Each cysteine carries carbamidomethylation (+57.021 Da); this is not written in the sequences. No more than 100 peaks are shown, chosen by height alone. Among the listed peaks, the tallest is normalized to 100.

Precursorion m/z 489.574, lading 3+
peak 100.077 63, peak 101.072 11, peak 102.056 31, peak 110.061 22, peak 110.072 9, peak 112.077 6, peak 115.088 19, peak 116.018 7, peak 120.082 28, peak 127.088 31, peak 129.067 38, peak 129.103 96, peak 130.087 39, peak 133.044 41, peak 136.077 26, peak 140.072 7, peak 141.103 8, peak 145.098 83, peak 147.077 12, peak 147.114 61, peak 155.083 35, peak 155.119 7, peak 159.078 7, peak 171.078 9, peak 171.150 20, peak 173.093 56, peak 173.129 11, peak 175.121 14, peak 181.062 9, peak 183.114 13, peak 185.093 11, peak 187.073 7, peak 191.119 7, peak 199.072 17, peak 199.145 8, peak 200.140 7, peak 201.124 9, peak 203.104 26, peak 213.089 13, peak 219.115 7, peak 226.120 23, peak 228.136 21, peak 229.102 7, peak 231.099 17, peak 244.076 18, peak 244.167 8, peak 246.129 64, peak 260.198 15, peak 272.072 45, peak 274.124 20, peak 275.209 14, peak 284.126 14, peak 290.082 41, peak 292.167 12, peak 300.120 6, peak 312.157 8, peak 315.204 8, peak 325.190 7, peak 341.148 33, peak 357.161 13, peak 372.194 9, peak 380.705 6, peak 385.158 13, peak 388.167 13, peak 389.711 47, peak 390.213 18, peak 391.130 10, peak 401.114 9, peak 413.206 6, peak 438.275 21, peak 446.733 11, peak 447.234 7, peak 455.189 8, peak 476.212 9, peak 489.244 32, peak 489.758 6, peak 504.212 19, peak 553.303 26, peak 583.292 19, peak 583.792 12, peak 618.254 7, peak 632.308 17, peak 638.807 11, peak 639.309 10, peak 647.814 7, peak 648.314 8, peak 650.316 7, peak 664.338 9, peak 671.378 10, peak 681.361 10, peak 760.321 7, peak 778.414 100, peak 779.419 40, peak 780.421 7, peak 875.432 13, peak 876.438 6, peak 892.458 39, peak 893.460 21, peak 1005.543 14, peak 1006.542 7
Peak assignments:
y6 778.414
y1-H2O 129.103
a2 145.098
y1 147.114
b2 173.093
y6²⁺ 389.711
imm. C(cam) 133.044
y6 iso1 779.419
y7 892.458
y1-NH3 130.087
b2-H2O 155.083
internal PQD 341.148
imm. E 102.056
y4 553.303
imm. Y 136.077
y3 438.275
y7 iso1 893.460
internal TECI 504.212
y9²⁺ 583.292
y6²⁺ iso1 390.213
internal PQDYK 632.308
y8 1005.543
b3-H2O 284.126
y2 275.209
internal CIN 388.167
y7-NH3 875.432
y9²⁺ iso1 583.792
y7²⁺ 446.733
y10-H2O²⁺ 638.807
imm. Q 101.072
y5 681.361
internal TEC 391.130
y10-H2O²⁺ iso1 639.309
y5-NH3 664.338
internal NPQD 455.189
y10²⁺ iso1 648.314
y7²⁺ iso1 447.234
y8 iso1 1006.542
y6 iso2 780.421
internal INP 325.190
y10²⁺ 647.814
y6-H2O²⁺ 380.705
y7-NH3 iso1 876.438
Putative peptide: ATECINPQDYKK, high
Calculated mass: 1465.6871 Da
Matched intensity: 55%
Neutral mass: 1465.700 Da
Residues the ladder does not order: A1-T2

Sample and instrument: Sample organism: Homo sapiens. Sample conditions: method: Q Exactive, LC-MS/MS. The peptide ions were fragmented by HCD.